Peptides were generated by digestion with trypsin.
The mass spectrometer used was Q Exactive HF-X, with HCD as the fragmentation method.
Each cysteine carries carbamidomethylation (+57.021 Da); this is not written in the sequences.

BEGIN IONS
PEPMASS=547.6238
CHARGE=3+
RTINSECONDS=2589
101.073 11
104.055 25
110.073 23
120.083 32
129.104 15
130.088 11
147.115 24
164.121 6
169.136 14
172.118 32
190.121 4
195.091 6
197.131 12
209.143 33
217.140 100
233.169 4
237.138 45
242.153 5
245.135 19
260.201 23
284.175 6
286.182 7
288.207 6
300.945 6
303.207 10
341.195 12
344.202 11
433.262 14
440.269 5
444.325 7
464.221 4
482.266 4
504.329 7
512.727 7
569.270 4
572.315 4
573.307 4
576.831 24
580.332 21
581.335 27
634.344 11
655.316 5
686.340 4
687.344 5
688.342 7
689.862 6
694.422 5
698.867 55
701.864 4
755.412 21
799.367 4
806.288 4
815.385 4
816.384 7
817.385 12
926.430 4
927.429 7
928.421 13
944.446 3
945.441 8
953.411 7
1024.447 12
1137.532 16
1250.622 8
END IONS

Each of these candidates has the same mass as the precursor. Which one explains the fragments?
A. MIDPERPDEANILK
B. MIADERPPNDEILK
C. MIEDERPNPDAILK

Answer C: MIEDERPNPDAILK. Matched b and y ions: 6 for A, 5 for B and 8 for C.

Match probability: 99%
What each peak is: 104.055: imm M; 129.104: y1-H2O; 130.088: y1-NH3; 147.115: y1; 217.140: a2; 245.135: b2; 260.201: y2; 444.325: y4; 576.831: y10^2; 634.344: y11^2; 689.862: y12-H2O^2; 698.867: y12^2; 755.412: y13^2